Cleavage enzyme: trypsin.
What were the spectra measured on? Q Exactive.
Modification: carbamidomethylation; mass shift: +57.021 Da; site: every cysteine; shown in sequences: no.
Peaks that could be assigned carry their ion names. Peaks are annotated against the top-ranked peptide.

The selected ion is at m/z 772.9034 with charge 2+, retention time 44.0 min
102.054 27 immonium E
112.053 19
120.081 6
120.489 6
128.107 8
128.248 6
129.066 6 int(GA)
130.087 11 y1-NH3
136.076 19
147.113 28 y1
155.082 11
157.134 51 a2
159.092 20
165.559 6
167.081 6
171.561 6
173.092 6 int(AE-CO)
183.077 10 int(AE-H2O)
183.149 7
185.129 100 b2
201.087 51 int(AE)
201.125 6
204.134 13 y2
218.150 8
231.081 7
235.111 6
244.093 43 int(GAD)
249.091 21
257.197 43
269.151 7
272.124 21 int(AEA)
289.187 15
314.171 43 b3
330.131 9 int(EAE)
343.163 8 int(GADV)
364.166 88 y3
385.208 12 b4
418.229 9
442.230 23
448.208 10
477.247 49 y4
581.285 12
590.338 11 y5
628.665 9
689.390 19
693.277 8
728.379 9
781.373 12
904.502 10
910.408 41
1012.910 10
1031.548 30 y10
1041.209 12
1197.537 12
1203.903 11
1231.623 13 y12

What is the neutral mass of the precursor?
Applying (m/z − 1.00728) × 2 yields 1543.792 Da.

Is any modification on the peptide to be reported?
None to report.

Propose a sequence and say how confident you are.
  IAEAEGADVVIICGK, probability 99%

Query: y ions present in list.
y1, y2, y3, y4, y5, y10 and y12.

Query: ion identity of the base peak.
Ion: b2. m/z: 185.129. Corresponds to the first 2 residues (IA), charge 1+.

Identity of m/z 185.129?
m/z 185.129 is b2: the first 2 residues (IA), charge 1+.

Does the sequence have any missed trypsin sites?
No missed cleavages.